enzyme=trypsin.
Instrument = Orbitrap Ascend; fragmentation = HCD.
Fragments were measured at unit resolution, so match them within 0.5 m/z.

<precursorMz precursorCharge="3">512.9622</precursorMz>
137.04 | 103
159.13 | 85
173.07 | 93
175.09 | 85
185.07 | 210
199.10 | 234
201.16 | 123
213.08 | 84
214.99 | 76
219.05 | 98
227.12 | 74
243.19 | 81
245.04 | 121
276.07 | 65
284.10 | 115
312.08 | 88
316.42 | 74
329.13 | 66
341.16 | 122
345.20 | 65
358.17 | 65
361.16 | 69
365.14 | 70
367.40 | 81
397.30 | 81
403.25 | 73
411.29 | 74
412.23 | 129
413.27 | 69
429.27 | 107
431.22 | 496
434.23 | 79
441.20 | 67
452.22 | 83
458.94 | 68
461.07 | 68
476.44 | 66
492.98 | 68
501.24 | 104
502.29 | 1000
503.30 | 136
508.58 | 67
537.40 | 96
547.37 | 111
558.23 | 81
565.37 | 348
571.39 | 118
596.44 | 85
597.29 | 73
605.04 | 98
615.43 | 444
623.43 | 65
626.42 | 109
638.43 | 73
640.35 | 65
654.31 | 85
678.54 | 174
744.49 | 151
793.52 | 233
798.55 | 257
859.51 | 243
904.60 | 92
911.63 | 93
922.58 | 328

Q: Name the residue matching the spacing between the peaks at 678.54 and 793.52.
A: With a residue mass of 115.03, aspartate (D) matches the gap of 114.98.

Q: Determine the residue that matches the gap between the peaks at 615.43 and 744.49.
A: Taking the difference yields 129.06, in agreement with glutamate (E), residue mass 129.04.

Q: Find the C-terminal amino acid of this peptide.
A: R = arginine.

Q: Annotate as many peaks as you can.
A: 185.07 -> y(1) +R[+10.0083] | 284.10 -> y(2) +V | 431.22 -> y(3) +F | 502.29 -> y(4) +A | 615.43 -> y(5) +L | 744.49 -> y(6) +E | 859.51 -> y(7) +D | 365.14 -> b(3) +K[+8.0142]VE | 452.22 -> b(4) +S | 565.37 -> b(5) +L | 678.54 -> b(6) +L | 793.52 -> b(7) +D | 397.30 -> b(7)++ | 922.58 -> b(8) +E | 434.23 -> b(4)-H2O | 547.37 -> b(5)-H2O | 537.40 -> a(5) | 503.30 -> y(4) isotope

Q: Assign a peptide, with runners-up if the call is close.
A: K[+8.0142]VESLLDELAFVR[+10.0083] (99%)

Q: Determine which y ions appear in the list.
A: y1, y2, y3, y4, y5, y6 and y7.

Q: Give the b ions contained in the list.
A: b3, b4, b5, b6, b7 and b8.